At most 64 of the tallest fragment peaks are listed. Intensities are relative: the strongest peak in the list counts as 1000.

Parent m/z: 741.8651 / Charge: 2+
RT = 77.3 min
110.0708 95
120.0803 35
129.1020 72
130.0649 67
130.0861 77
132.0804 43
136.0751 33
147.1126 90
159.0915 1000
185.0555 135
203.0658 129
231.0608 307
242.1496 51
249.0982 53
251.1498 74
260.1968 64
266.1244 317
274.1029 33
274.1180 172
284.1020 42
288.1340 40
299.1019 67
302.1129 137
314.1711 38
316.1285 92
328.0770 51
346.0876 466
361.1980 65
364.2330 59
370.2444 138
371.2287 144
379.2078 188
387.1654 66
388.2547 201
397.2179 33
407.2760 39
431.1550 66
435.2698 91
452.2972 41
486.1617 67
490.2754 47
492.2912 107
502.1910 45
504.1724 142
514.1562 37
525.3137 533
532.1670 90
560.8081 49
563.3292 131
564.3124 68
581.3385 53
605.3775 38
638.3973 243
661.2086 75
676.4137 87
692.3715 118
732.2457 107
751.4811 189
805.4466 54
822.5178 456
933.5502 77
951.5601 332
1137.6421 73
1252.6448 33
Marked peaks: y1+ +K 147.1126 | y2+ +L 260.1968 | y3+ +Q 388.2547 | y4+ +H 525.3137 | y5+ +I 638.3973 | y6+ +L 751.4811 | y7+ +A 822.5178 | y8+ +E 951.5601 | y9+ +W 1137.6421 | b2+ +DD 231.0608 | b3+ +D 346.0876 | b4+ +W 532.1670 | b5+ +E 661.2086 | b6+ +A 732.2457 | y1-H2O+ 129.1020 | y1-NH3+ 130.0861 | y3-H2O+ 370.2444 | y3-NH3+ 371.2287 | y8-H2O+ 933.5502 | y9-NH3++ 560.8081 | b3-H2O+ 328.0770 | b4-H2O+ 514.1562 | a2+ 203.0658 | a4+ 504.1724 | QL internal 242.1496 | IH internal 251.1498 | HQ internal 266.1244 | DW-CO internal 274.1180 | WE-CO internal 288.1340 | DW internal 302.1129 | EAL internal 314.1711 | WE internal 316.1285 | LIH internal 364.2330 | IHQ internal 379.2078 | WEA internal 387.1654 | DWE internal 431.1550 | ALIH internal 435.2698 | LIHQ internal 492.2912 | DWEA internal 502.1910 | imm(H) 110.0708 | imm(W) 159.0915
Leading candidate: DDDWEALIHQLK
Certainty: 99%
PTMs: none; Formula: C66H99N17O22; Precursor error: +0.4 ppm; Matched intensity: 83%; Bonds covered: 10 of 11; Protein: Leucyl-cystinyl aminopeptidase (LNPEP, Q9UIQ6); Location: 706-717; Organism: Homo sapiens

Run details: This one is from Homo sapiens. Conditions of this sample: clinical group: histologically normal; time: adult; material: B cells; extract: basic reversed-phase peptide fractionation; method: basic reversed-phase fractionation, LTQ Orbitrap Elite; fraction: 12. Precursors were fragmented using HCD.